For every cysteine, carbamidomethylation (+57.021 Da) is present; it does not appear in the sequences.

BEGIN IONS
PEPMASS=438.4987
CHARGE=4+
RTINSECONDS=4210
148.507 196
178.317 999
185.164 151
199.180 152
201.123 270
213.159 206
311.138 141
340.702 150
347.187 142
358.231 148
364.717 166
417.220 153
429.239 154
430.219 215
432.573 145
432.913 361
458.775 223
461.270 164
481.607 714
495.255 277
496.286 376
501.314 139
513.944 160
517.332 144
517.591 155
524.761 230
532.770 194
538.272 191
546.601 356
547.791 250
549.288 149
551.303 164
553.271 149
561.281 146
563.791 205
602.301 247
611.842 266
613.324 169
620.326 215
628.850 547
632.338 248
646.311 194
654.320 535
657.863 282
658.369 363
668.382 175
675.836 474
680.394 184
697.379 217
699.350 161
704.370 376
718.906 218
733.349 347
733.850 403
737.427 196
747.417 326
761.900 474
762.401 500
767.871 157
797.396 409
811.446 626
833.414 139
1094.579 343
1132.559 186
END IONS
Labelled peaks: 458.775 (y_8++), 551.303 (y_15+++), 417.220 (z_4), 628.850 (z_12++), 697.379 (z_13++), 761.900 (z_14++), 213.159 (b_2), 496.286 (c_4), 737.427 (c_7), 1094.579 (c_10), 547.791 (c_10++), 611.842 (c_11++), 668.382 (c_12++), 718.906 (c_13++), 747.417 (c_14++), 811.446 (c_15++), 185.164 (a_2), 762.401 (z_14++ M+1)
Match: VIEHAVADLEKITGQK (0.99)
Formula: C77H131N21O25 | Error: +1.8 ppm | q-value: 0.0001 | Residues whose order the peaks leave open: A5-A7, L9-E10

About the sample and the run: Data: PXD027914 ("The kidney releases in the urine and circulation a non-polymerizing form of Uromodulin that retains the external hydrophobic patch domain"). Conditions of this sample: organism: Homo sapiens; method: Orbitrap Fusion Lumos, trypsin digest, EThcD. Protein digestion was performed with trypsin. The technique used to fragment the peptides was EThcD.